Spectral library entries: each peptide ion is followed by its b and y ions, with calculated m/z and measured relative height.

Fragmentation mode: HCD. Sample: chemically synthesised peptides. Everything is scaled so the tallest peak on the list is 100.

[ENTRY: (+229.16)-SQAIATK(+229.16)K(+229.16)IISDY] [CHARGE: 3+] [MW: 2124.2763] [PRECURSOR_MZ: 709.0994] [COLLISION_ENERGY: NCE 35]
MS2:
182.0812 / 14 y1
297.1081 / 10 y2
317.2022 / 76 b1
384.1401 / 5 y3
445.2608 / 76 b2
516.2979 / 100 b3
579.8660 / 29 b7++
629.3820 / 67 b4
662.9156 / 10 y7++
700.4191 / 48 b5
713.4395 / 24 y8++
748.9581 / 29 y9++
758.4949 / 14 b8++
801.4668 / 10 b6
805.5001 / 19 y10++
815.0370 / 14 b9++
841.0187 / 24 y11++
905.0479 / 24 y12++
967.5662 / 19 y6

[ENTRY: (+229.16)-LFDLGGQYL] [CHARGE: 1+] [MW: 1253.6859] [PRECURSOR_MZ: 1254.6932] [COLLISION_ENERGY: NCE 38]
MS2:
295.1652 / 2 y2
343.2543 / 41 b1
490.3227 / 16 b2
605.3496 / 100 b3
718.4337 / 10 b4
775.4551 / 11 b5
832.4766 / 10 b6
960.5352 / 7 b7
1123.5985 / 1 b8

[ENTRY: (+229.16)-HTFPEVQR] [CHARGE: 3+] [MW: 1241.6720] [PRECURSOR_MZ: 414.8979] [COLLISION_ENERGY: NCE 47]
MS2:
175.1190 / 55 y1
184.1182 / 47 b1++
234.6420 / 8 b2++
303.1775 / 11 y2
367.2291 / 100 b1
402.2459 / 30 y3
468.2768 / 18 b2
531.2885 / 21 y4
615.3452 / 1 b3
628.3413 / 16 y5

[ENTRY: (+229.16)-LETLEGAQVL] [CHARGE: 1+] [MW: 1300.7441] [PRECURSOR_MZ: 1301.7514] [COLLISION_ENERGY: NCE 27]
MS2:
343.2543 / 9 b1
472.2969 / 19 b2
573.3445 / 18 b3
686.4286 / 34 b4
815.4712 / 71 b5
830.4618 / 1 y8
872.4927 / 28 b6
943.5298 / 65 b7
959.5044 / 1 y9
1071.5884 / 86 b8
1170.6567 / 100 b9

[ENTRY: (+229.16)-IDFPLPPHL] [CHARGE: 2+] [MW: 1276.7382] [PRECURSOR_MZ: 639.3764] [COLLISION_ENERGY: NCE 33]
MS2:
269.1608 / 18 y2
343.2543 / 4 b1
366.2136 / 16 y3
458.2812 / 19 b2
463.2664 / 68 y4
573.8291 / 10 b8++
605.3496 / 27 b3
702.4024 / 14 b4
815.4865 / 100 b5
820.4716 / 4 y7
912.5392 / 4 b6

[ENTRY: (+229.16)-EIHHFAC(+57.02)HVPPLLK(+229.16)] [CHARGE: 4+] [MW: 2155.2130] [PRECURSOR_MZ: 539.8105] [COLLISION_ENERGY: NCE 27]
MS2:
350.2520 / 9 y4++
373.7110 / 2 b4++
376.2757 / 6 y1
398.7783 / 100 y5++
421.2081 / 8 b8+++
447.2452 / 1 b5++
454.2309 / 7 b9+++
482.7637 / 2 b6++
486.5818 / 3 b10+++
489.3598 / 8 y2
518.9327 / 1 b11+++
556.6274 / 2 b12+++
562.7791 / 6 b7++
602.4438 / 3 y3
609.3558 / 3 b3
631.3085 / 38 b8++
680.8427 / 31 b9++
699.4966 / 9 y4
796.5494 / 9 y5